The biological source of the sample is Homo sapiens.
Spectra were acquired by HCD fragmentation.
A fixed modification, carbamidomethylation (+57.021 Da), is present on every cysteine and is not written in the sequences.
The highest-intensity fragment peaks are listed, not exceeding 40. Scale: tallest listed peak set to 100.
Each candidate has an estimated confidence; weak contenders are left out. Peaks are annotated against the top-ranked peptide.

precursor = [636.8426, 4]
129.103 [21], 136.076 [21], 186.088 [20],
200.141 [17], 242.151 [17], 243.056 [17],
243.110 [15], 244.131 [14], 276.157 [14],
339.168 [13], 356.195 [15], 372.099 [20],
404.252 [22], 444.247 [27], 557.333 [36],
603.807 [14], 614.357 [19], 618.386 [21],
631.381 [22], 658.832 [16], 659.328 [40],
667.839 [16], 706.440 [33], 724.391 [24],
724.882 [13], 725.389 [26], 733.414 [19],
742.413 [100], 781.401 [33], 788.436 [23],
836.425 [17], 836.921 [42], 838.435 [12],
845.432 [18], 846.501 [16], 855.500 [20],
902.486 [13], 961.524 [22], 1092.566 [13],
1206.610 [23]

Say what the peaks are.
y2 +EK at 276.157 | y3 +K at 404.252 | y5 +TI at 618.386 | y6 +D at 733.414 | y7 +L at 846.501 | y8 +D at 961.524 | y9 +M at 1092.566 | y10 +N at 1206.610 | y10++ at 603.807 | y11++ +Q at 667.839 | y13++ +NL at 781.401 | y14++ +Q at 845.432 | b2 +KD at 244.131 | b4 +SI at 444.247 | b5 +L at 557.333 | b6 +G at 614.357 | b7 +Q at 742.413 | b8 +I at 855.500 | y1-H2O at 129.103 | y11-H2O++ at 658.832 | y11-NH3++ at 659.328 | y14-H2O++ at 836.425 | y14-NH3++ at 836.921 | b7-NH3 at 725.389 | internal GQ at 186.088 | internal QI at 242.151 | internal QN at 243.110 | internal IQN at 356.195

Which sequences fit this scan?
* KDSILGQIQNLQNMDLDTIKEK - 99%

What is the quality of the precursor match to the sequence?
The calculated m/z equals 636.8389; accordingly, the error equals +5.8 ppm.

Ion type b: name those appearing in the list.
b2, b4, b5, b6, b7 and b8.

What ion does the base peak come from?
The peak at m/z 742.413 comes from b7, that is, the first 7 residues (KDSILGQ), charge 1+.